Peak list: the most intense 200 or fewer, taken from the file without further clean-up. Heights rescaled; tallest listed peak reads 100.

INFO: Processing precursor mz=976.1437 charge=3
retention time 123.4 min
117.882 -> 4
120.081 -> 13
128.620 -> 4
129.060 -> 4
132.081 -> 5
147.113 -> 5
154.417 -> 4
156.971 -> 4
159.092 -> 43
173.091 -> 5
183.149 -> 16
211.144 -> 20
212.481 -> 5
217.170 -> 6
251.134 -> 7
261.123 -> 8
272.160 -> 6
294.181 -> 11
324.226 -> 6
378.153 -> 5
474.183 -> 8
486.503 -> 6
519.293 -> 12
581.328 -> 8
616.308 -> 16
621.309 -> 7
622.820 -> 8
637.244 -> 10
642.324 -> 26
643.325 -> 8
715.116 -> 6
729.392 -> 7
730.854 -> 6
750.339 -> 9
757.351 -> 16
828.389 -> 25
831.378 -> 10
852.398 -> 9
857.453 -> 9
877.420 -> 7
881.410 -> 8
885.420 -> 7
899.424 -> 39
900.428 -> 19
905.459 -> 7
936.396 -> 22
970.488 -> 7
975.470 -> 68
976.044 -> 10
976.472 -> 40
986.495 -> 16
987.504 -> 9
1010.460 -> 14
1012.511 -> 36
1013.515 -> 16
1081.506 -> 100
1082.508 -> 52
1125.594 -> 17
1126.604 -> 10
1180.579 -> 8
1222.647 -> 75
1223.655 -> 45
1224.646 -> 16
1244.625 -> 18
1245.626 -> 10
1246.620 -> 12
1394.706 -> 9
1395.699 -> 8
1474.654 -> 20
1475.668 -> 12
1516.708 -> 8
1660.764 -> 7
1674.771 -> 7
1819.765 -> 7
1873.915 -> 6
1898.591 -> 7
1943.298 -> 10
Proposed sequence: TAED[+57.0215]YLGEPVTEAVITVPAYFNDAQR
Confidence in the match: very weak
Runners-up: TAE[+57.0215]DYLGEPVTEAVITVPAYFNDAQR - very weak; [+57.0215]-TAEDYLGEPVTEAVITVPAYFNDAQR - very weak
Interpreted peaks under the best match: 1081.506 -> y(9); 1082.508 -> y(9) iso1; 936.396 -> b(8); 120.081 -> imm(F); 637.244 -> b(5); 1394.706 -> y(12); 750.339 -> b(6); 474.183 -> b(4); 1395.699 -> y(12) iso1; 1180.579 -> y(10); 173.091 -> b(2)

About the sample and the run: The digest was prepared with trypsin. MS used: Orbitrap Fusion Lumos.